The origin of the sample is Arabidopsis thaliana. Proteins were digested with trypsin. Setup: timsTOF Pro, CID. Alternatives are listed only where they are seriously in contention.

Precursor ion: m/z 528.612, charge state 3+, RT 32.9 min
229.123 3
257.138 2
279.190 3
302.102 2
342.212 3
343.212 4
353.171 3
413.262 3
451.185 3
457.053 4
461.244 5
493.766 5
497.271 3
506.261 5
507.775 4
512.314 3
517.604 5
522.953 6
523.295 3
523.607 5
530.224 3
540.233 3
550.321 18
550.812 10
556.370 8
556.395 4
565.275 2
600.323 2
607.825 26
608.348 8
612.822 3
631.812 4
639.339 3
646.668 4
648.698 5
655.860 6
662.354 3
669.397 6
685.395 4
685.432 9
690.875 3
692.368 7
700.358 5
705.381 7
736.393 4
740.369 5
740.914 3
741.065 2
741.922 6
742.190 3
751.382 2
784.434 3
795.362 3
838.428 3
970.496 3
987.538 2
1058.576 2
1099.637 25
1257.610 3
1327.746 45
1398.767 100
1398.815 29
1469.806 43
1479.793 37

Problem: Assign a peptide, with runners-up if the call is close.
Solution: NAALDLWDEPKRR (probable, 95%)

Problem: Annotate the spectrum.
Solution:
343.212	y5++
493.766	y7++
522.953	precursor-NH3+++
556.370	y4
607.825	y9++
655.860	y10-NH3++
690.875	y11-H2O++
705.381	b12++
1327.746	y10
1398.767	y11
1469.806	y12

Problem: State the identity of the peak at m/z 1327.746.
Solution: It is y10 at m/z 1327.746: the last 10 residues (LDLWDEPKRR), charge 1+.

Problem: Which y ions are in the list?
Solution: y4, y5, y7, y9, y10, y11 and y12.

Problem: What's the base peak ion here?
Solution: m/z 1398.767 corresponds to y11, i.e. the last 11 residues (ALDLWDEPKRR), charge 1+.